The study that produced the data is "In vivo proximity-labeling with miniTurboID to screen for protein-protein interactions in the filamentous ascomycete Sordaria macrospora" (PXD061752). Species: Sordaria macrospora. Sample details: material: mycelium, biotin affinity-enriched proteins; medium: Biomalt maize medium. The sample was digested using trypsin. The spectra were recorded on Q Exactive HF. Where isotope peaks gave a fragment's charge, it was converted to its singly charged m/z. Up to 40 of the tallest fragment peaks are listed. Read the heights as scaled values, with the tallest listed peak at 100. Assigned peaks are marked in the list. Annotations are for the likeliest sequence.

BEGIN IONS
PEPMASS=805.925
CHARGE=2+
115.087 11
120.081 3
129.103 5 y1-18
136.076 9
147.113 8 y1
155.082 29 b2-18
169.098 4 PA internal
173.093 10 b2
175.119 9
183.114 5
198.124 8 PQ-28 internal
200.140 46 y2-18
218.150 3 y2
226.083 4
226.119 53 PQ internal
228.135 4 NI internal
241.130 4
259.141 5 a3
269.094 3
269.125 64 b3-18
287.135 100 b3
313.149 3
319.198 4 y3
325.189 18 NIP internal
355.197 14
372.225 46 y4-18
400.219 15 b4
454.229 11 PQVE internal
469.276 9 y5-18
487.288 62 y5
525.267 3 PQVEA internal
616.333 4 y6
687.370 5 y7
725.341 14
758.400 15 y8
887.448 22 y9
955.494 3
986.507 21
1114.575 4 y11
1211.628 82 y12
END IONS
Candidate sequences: {"ATNIPQVEAAEPATAK": 0.99}
Molecular formula: C69H115N19O25
Explained intensity: 86%
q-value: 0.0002
From protein: Uncharacterized protein (SMACR_03978, A0A8S9A0S3)
Protein positions: 847-862